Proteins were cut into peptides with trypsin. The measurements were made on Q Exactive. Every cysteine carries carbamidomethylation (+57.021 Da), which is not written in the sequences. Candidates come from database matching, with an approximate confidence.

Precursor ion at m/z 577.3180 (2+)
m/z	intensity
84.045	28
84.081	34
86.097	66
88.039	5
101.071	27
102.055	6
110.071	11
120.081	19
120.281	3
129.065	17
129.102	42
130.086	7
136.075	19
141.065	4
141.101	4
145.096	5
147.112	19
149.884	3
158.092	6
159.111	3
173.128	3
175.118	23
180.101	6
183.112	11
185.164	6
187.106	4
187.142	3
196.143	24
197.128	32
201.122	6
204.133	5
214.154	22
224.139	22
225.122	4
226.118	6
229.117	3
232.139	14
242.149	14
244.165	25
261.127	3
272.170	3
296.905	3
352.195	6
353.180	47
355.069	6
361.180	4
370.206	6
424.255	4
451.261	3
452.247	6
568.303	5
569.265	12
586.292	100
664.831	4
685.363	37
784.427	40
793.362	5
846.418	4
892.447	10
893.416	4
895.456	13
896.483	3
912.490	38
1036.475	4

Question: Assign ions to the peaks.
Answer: E-18 immonium at 84.05; L/I immonium at 86.10; a1 at 101.07; E immonium at 102.06; y1-17 at 158.09; y1 at 175.12; internal VP at 197.13; a2 at 214.15; b2-18 at 224.14; b2-17 at 225.12; internal PQ at 226.12; y2 at 232.14; b2 at 242.15; b3-18 at 352.20; b3-17 at 353.18; y3 at 361.18; b3 at 370.21; internal QVVP at 424.26; b4-18 at 451.26; b4-17 at 452.25; y5-17 at 569.27; y5 at 586.29; y6 at 685.36; y7 at 784.43; y8-17 at 895.46; y8 at 912.49

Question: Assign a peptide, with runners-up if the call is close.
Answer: QLQVVPQEGR
Assignment confidence: 0.99

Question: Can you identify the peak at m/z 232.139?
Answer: The peak at m/z 232.139 is assigned to y2, which represents the last 2 residues (GR), charge 1+.